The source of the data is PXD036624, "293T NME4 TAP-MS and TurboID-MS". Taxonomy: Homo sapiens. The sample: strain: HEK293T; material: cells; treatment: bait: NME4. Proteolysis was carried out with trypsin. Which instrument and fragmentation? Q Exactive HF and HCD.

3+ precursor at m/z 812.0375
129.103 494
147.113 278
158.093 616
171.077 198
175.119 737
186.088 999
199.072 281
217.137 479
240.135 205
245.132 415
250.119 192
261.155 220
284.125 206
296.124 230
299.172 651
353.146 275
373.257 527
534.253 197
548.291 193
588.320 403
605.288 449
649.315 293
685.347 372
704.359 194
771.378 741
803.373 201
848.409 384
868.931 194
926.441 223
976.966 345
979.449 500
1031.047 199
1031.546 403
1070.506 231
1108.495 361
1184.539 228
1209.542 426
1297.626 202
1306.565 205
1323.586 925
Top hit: (+26)-DGPGETDAFGNSEGKELVASGENK
Certainty: 0.40
Observed mass: 2433.091 Da
Annotation:
129.10,y1-H2O
605.29,y6
976.97,y19^2+
199.07,b2
147.11,y1
353.15,b4
296.12,b3
926.44,y18^2+
261.16,y2
284.13,int(PGE)
171.08,a2
534.25,y5
868.93,y17^2+
704.36,y7